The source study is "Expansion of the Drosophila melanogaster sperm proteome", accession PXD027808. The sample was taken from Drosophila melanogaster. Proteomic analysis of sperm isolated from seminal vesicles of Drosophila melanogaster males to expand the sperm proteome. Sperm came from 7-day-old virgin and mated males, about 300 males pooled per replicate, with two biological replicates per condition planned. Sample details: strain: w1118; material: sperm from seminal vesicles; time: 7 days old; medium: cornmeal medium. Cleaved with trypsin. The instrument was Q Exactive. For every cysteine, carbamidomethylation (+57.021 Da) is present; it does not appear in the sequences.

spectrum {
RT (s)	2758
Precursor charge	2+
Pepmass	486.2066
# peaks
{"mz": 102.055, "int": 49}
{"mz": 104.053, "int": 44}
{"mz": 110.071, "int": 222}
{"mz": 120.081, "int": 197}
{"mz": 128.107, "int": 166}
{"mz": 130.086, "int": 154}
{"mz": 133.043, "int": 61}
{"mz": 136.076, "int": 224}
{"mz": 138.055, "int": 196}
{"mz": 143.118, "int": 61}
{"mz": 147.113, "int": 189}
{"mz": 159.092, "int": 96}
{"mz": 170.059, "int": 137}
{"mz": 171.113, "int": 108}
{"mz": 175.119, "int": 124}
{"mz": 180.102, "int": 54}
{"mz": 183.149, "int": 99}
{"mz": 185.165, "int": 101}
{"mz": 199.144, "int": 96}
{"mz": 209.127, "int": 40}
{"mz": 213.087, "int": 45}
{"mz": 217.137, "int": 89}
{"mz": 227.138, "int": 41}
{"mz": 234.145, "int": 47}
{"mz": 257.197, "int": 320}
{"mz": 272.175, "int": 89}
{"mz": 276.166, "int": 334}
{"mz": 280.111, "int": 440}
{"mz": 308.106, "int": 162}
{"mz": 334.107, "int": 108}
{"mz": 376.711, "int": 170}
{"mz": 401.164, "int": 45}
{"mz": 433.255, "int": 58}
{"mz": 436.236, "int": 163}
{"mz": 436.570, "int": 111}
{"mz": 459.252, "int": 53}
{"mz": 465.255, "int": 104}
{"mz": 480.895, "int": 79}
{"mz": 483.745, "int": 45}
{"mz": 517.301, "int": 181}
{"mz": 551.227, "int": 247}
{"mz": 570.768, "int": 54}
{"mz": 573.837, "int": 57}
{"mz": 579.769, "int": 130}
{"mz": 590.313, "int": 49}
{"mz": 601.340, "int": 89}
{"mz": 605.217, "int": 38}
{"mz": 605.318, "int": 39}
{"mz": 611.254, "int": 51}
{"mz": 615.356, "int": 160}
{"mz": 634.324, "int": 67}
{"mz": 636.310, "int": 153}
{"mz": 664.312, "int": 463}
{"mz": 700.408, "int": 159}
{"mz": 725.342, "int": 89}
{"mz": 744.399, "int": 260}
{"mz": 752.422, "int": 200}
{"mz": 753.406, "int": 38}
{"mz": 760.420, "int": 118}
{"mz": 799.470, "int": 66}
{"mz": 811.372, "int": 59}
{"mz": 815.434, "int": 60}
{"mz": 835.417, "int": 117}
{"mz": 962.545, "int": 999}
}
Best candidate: CFLCDTR
ID confidence: high
Chemical formula: C39H62N12O13S2; Mass error: -1.5 ppm; Share of listed intensity explained: 24%; Bonds covered: 5 of 6; Protein match: Laminin subunit beta-1 (LanB1, P11046); Protein positions: 94-100; Protein's organism: Drosophila melanogaster; Neutral mass: 970.399 Da; Order taken from the database: C4-D5
Peak identities:
m/z 120.081: immonium F
m/z 133.043: a1
m/z 175.119: y1
m/z 276.166: y2
m/z 280.111: a2
m/z 308.106: b2
m/z 551.227: y4
m/z 664.312: y5
m/z 811.372: y6
Probably co-isolated: AM[+15.9949]DPSSSTLAPLHRPGASK, charge 4, m/z 485.50; its peaks: y1 147.113, y2 234.145, b3 334.107, y5 459.252, y6 615.356, y9 962.545